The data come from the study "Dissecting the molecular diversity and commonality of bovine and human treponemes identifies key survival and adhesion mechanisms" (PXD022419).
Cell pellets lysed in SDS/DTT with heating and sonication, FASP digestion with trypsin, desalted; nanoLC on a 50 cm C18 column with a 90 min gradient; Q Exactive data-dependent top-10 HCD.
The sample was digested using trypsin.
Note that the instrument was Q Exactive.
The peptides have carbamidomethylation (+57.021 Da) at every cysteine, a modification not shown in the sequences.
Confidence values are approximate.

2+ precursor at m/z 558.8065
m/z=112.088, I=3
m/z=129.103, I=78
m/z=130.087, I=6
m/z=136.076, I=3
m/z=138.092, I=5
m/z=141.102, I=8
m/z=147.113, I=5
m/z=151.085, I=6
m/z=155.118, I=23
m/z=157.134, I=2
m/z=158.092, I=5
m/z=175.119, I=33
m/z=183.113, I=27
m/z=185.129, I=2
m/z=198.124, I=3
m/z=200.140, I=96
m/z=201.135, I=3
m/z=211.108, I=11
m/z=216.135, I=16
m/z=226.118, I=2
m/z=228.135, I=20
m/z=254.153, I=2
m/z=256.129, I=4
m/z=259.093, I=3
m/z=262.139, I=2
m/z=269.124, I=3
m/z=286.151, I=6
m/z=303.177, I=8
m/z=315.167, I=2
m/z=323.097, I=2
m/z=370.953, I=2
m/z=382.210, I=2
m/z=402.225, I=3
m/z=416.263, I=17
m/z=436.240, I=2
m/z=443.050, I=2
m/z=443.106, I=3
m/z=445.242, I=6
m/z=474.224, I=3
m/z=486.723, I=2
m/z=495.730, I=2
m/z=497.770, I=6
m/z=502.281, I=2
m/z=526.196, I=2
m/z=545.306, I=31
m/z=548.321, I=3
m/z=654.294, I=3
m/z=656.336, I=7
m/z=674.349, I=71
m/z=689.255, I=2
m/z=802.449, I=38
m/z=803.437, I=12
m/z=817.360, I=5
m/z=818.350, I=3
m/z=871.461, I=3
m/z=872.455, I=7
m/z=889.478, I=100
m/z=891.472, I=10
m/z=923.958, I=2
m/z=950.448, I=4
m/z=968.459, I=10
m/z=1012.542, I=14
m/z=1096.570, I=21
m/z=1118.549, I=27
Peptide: NLSKEEIQR 0.99
Modified residues: none | Formula: C46H81N15O17 | Monoisotopic mass: 1115.5935 Da | Error: +4.4 ppm | Explained intensity: 60% | Backbone bonds with an ion: 7 of 8 | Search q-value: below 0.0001
Annotated peaks:
mz,ion
889.478,y7
200.140,a2
674.349,y5
802.449,y6
175.119,y1
545.306,y4
228.135,b2
416.263,y3
216.135,SK internal
211.108,b2-NH3
303.177,y2
872.455,y7-NH3
656.336,y5-H2O
445.242,y7++
286.151,y2-NH3
158.092,y1-NH3
871.461,y7-H2O
198.124,SK-H2O internal
259.093,EE internal
474.224,SKEE internal
112.088,Imm-R-NH3
436.240,y7-H2O++
315.167,b3